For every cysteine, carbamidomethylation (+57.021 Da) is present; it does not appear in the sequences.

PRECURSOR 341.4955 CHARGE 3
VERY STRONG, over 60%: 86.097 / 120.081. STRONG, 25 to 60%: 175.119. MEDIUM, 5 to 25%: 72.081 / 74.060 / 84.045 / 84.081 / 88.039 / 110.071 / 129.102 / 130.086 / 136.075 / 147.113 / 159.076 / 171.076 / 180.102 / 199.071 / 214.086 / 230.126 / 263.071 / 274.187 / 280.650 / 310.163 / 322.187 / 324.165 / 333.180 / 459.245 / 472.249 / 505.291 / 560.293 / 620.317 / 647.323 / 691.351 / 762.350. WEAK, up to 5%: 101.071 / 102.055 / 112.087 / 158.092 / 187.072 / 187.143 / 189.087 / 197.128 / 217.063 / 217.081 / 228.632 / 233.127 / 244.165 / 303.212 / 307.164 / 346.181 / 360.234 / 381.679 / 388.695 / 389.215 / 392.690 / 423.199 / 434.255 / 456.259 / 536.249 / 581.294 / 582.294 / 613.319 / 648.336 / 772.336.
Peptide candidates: {"LM[Oxidation]DSTHFR": "99%"}
Monoisotopic mass: 1021.4651 Da
Share of listed intensity explained: 57%
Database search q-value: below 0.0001
Peak annotations: 74.060 = Imm-T | 86.097 = Imm-L/I | 88.039 = Imm-D | 110.071 = Imm-H | 112.087 = Imm-R-NH3 | 120.081 = Imm-F | 158.092 = y1-NH3+ | 171.076 = internal ST-H2O | 175.119 = y1+ | 189.087 = internal ST | 197.128 = b2-CH4SO+ | 230.126 = y3++ | 263.071 = internal M[Oxidation]D | 280.650 = y4++ | 322.187 = y2+ | 324.165 = y5++ | 381.679 = y6++ | 459.245 = y3+ | 560.293 = y4+ | 647.323 = y5+ | 762.350 = y6+

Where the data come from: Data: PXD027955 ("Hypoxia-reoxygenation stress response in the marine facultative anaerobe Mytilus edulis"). Biological source: Mytilus edulis. Conditions of this sample: material: digestive gland mitochondria; extract: phosphoprotein enrichment; treatment: normoxic control. The proteins underwent trypsin digestion. Acquired on Q Exactive.